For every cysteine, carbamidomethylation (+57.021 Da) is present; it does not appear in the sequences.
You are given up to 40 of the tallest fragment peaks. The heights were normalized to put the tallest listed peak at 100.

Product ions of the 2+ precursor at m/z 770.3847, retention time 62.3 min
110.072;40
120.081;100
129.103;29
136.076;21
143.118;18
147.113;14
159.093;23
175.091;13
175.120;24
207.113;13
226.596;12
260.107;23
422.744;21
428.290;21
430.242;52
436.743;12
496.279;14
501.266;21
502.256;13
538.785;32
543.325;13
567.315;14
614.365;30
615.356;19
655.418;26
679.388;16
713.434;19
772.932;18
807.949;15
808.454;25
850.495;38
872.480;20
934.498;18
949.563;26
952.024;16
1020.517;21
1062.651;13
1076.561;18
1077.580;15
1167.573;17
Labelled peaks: 147.113 -> y1 | 428.290 -> y4 | 1167.573 -> y11 | 260.107 -> b3 | 129.103 -> y1-H2O | 502.256 -> b5-H2O | 175.091 -> a2 | 120.081 -> imm(F)
Candidate sequences:
  AMGIFGFSGEDPIAK | 0.90
Modified residues: none
Formula: C70H106N16O21S
Error: +7.1 ppm
Neutral mass: 1538.755 Da
Order not fixed by the main ion series: A1-G3, F5-D11, P12-A14

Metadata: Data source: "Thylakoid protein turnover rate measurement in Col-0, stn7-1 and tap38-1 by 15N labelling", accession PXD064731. organism=Arabidopsis thaliana. The sample: strain: Col-0; genotype: wild type; treatment: 15N metabolic labelling. Proteolytic enzyme: trypsin. Fragment spectra were generated by HCD and measured on Orbitrap Exploris 240.